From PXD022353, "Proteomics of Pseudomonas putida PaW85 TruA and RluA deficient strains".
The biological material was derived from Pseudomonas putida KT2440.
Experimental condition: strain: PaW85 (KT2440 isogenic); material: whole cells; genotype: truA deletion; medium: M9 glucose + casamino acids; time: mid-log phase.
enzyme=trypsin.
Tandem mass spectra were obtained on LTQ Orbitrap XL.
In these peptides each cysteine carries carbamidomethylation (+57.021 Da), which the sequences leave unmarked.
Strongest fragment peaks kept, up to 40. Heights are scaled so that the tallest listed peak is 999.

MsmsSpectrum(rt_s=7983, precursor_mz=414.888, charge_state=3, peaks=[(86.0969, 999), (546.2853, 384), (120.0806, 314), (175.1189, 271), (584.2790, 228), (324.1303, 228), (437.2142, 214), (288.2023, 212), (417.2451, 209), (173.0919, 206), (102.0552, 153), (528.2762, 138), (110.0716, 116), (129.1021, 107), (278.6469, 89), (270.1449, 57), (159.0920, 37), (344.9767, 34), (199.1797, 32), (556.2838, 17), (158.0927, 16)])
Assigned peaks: 175.1189 = y1+, 288.2023 = y2+, 417.2451 = y3+, 546.2853 = y4+, 324.1303 = b3+, 437.2142 = b4+, 584.2790 = b5+, 158.0927 = y1-NH3+, 528.2762 = y4-H2O+, 556.2838 = a5+, 86.0969 = Imm-L/I, 102.0552 = Imm-E, 110.0716 = Imm-H, 120.0806 = Imm-F
Top candidate: ADHIFIEELR
Confidence: confident, 99%
Not ruled out: none in contention
Chemical formula: C56H87N15O17; Calculated mass: 1241.6404 Da; Bond coverage: 7 of 9; Neutral mass: 1241.642 Da; Residues whose order the peaks leave open: A1-H3